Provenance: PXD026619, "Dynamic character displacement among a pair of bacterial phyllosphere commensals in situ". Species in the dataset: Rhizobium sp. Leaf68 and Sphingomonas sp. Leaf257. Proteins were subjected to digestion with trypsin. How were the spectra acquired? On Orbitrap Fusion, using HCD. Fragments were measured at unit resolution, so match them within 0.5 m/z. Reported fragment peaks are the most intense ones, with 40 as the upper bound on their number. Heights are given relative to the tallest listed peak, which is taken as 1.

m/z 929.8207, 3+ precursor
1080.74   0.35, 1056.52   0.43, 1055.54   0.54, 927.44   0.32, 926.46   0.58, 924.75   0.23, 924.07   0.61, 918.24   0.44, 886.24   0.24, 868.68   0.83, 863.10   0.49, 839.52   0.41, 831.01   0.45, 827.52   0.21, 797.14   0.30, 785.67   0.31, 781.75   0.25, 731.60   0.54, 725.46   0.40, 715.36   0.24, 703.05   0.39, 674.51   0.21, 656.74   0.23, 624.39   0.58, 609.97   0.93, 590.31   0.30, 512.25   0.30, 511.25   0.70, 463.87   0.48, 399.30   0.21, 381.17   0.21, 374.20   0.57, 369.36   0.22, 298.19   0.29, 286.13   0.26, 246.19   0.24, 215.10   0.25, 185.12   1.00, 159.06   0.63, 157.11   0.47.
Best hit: LALTTGANKLELTGWYESNTLHQAR (very high)
Molecular formula: C123H195N35O39
Monoisotopic mass: 2786.4351 Da
Share of listed intensity explained: 81%
From protein: TonB-dependent receptor (N4G62_11875, A0ABU5LS01)
Protein positions: 425-449
Measured neutral mass: 2786.440 Da
Marked peaks: 157.11: a2 or y1-H2O, 159.06: immonium W, 185.12: b2, 246.19: y2, 298.19: b3, 374.20: y3, 381.17: b4-H2O, 399.30: b4, 463.87: y8(2+), 511.25: y4, 512.25: y4 13C, 609.97: y10(2+), 624.39: y5, 703.05: y11(2+), 725.46: y6, 731.60: y12(2+), 781.75: y13(2+), 785.67: b15(2+), 797.14: y21(3+), 831.01: y22(3+), 839.52: y7, 868.68: y23(3+), 886.24: y24-H2O(3+), 924.07: p-H2O(3+), 926.46: y8, 927.44: y8 13C, 1055.54: y9, 1056.52: y9 13C, 1080.74: y18(2+)